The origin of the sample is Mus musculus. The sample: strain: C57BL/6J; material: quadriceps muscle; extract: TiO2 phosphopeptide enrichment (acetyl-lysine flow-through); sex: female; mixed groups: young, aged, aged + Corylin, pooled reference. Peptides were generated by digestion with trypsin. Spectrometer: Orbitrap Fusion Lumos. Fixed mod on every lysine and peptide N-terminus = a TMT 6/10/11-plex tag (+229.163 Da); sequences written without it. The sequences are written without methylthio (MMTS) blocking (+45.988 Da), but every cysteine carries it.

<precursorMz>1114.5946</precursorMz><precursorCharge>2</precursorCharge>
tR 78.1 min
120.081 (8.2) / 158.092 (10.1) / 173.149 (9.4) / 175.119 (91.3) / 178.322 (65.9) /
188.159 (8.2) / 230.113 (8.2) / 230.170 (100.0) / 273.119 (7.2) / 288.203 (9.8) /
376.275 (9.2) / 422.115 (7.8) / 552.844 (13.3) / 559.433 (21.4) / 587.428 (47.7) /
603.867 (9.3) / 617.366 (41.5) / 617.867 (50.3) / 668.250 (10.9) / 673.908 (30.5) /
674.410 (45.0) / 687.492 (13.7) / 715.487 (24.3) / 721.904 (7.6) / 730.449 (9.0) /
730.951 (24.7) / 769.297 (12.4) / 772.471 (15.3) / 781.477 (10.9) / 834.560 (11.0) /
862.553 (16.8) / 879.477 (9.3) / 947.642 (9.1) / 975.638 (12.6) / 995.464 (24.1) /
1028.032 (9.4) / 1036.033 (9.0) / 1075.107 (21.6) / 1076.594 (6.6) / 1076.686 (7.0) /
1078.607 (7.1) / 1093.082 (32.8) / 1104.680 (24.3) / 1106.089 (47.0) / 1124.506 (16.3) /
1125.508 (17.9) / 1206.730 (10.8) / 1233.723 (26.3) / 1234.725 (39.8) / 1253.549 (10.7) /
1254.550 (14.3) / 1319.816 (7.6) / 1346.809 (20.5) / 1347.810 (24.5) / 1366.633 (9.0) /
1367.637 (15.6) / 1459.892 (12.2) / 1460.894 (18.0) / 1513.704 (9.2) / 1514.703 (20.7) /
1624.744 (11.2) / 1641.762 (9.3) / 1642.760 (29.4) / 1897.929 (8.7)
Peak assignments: y1 +R = 175.12, y5 = 668.25, y6 +T = 769.30, y8 +LL = 995.46, y9 +E = 1124.51, y10 +E = 1253.55, y11 +L = 1366.63, y12 +F = 1513.70, y13 +Q = 1641.76, b1 +K = 587.43, b2 +Q = 715.49, b3 +F = 862.55, b4 +L = 975.64, b5 +E = 1104.68, b6 +E = 1233.72, b7 +L = 1346.81, b7(2+) = 673.91, b8 +L = 1459.89, b8(2+) = 730.45, y1-NH3 = 158.09, y2-NH3 = 273.12, y3-NH3 = 422.12, y13-NH3 = 1624.74, a1 = 559.43, a2 = 687.49, a3 = 834.56, a4 = 947.64, a5 = 1076.69, prec-NH3(2+) = 1106.09, internal TQ = 230.11, imm F = 120.08, tag ion = 230.17, b7(2+) 13C = 674.41, y9 13C = 1125.51, b6 13C = 1234.73, y10 13C = 1254.55, b7 13C = 1347.81, b8 13C = 1460.89
ID: KQFLEELLTTQCDR (0.99)
Elemental formula: C91[13C]8H164N22[15N]2O29S2; Theoretical neutral mass: 2227.1747 Da; Matched intensity: 64%; Residues the ladder does not order: T10-D13